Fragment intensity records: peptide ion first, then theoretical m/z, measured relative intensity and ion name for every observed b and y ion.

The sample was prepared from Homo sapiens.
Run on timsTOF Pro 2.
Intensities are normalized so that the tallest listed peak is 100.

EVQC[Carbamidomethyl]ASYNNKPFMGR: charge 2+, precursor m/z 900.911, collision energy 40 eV
607.302	19	y5
735.397	37	y6
963.483	73	y8
1194.521	100	b10
1284.615	15	y11

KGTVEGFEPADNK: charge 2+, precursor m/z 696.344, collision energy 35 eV
261.156	16	y2
287.171	2	b3
376.183	11	y3
386.240	27	b4
447.220	11	y4
515.282	19	b5
544.273	100	y5
572.304	10	b6
673.315	18	y6
719.372	23	b7
820.384	9	y7
848.415	20	b8
877.405	17	y8
945.468	3	b9
1006.448	17	y9
1016.505	11	b10
1105.516	4	y10
1131.532	30	b11
1206.564	1	y11
1245.575	6	b12
1263.585	9	y12

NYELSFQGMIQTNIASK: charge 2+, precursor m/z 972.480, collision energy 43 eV
278.114	69	b2
305.182	100	y3
407.156	53	b3
418.266	41	y4
520.240	31	b4
532.309	40	y5
607.272	40	b5
633.357	24	y6
761.415	10	y7
874.499	9	y8
882.399	14	b7
939.421	56	b8
1005.540	47	y9
1062.561	42	y10
1070.461	26	b9
1183.545	19	b10
1190.620	37	y11
1337.688	25	y12
1412.651	35	b12
1424.720	39	y13
1537.804	9	y14
1639.778	10	b14

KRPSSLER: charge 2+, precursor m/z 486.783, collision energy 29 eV
285.203	15	b2
504.278	4	y4
556.320	35	b5
591.310	14	y5
669.404	34	b6
688.362	100	y6
798.447	34	b7

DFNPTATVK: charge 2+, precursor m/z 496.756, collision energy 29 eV
246.181	33	y2
347.229	15	y3
418.266	18	y4
519.314	40	y5
616.366	100	y6
730.409	30	y7

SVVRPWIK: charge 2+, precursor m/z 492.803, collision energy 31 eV
442.277	39	b4
539.330	78	b5
543.329	100	y4
699.430	40	y5
725.409	49	b6
798.498	66	y6
838.493	59	b7

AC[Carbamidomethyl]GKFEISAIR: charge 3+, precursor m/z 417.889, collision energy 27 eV
288.203	33	y2
446.272	100	y4
559.356	59	y5
564.260	52	b5
688.399	12	y6
835.467	20	y7

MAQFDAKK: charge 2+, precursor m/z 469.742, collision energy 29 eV
275.208	48	y2
331.143	40	b3
346.245	56	y3
461.272	47	y4
478.212	9	b4
593.239	39	b5
608.340	65	y5
736.399	63	y6
807.436	100	y7

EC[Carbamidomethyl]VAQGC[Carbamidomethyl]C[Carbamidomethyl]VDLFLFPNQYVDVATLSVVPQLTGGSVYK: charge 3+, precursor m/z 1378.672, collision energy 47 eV
553.298	34	y5
574.819	12	y11(2+)
588.245	11	b5
610.320	43	y6
711.367	11	y7
774.935	43	y15(2+)
824.451	50	y8
1049.563	100	y10
1064.396	22	b9
1148.631	47	y11
1179.423	27	b10
1218.145	50	y23(2+)
1247.699	12	y12
1291.679	51	y24(2+)
1292.507	11	b11
1334.731	16	y13
1348.221	11	y25(2+)
1439.575	27	b12
1447.816	36	y14
1548.863	44	y15
1552.659	49	b13
1619.900	64	y16
1699.728	24	b14

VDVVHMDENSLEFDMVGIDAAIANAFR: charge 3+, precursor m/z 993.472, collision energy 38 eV
314.171	26	b3
322.187	77	y2
393.224	37	y3
507.267	31	y4
578.305	45	y5
609.336	78	y12(2+)
620.287	58	b11(2+)
674.856	53	y13(2+)
681.339	26	b6
684.809	27	b12(2+)
691.389	78	y6
762.426	59	y7
815.856	29	b14(2+)
833.463	41	y8
948.490	100	y9
1015.964	13	b18(2+)
1039.451	11	b9
1061.574	22	y10
1073.477	12	b19(2+)
1108.996	37	b20(2+)
1118.595	73	y11
1144.514	14	b21(2+)
1217.664	42	y12
1283.589	11	y23(2+)
1368.610	42	b12
1463.731	24	y14
1630.705	30	b14

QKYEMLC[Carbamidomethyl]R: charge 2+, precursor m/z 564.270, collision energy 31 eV
335.150	37	y2
448.234	10	y3
579.274	66	y4
708.317	47	y5
871.380	100	y6
999.475	39	y7

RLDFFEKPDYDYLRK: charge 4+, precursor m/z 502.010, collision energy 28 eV
290.184	27	y4(2+)
303.214	48	y2
385.219	96	b3
416.298	59	y3
429.229	59	y6(2+)
517.277	63	b8(2+)
532.288	51	b4
535.269	96	y8(2+)
574.790	49	b9(2+)
579.361	62	y4
599.317	100	y9(2+)
679.356	25	b5
694.388	43	y5
808.399	36	b6
936.494	10	b7
972.479	28	y7
1069.531	30	y8